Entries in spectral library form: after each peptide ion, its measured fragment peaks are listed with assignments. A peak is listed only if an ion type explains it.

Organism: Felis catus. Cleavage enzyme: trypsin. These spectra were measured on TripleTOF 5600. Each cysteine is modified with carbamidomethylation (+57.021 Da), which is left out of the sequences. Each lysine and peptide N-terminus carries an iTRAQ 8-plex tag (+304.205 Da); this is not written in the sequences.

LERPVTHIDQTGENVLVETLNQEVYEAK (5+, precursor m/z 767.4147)
(110.074,31) H immonium|(136.077,59) Y immonium|(201.125,18) internal VT
(243.111,24) internal NQ|(244.095,20) internal DQ|(305.211,20) whole tag
(418.292,22) b1|(451.313,90) y1|(522.351,64) y2
(651.390,40) y3|(683.403,29) b9^2|(814.436,20) y11^2
(814.461,44) y4|(890.967,21) b13^2|(997.522,22) b15^2
(1137.670,65) b7|(1250.757,32) b8|(1365.787,23) b9
(1493.810,24) b10|(1651.912,31) b12|(1780.964,27) b13
(1894.986,100) b14|(1994.067,42) b15
Certainty: high